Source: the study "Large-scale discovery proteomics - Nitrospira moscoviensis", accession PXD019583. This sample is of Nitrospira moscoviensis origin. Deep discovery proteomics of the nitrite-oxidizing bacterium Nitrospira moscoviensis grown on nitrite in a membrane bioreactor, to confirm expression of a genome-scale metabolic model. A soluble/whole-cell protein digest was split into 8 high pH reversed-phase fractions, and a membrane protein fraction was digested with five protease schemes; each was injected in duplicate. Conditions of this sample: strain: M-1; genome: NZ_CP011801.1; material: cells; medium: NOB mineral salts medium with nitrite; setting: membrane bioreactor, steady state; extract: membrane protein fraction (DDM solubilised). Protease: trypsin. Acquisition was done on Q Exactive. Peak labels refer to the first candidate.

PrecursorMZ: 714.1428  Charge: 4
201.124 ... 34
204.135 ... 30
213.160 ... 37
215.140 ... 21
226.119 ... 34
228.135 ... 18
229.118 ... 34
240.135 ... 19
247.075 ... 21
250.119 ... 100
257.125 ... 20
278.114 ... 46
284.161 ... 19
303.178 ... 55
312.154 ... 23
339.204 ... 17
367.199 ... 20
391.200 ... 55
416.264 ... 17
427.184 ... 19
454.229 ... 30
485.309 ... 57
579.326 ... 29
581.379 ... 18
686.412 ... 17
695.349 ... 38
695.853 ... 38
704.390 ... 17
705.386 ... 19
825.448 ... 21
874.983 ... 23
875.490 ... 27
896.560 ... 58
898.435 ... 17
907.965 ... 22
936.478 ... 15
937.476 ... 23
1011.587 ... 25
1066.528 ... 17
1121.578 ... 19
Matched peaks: none
Leading candidate: not identified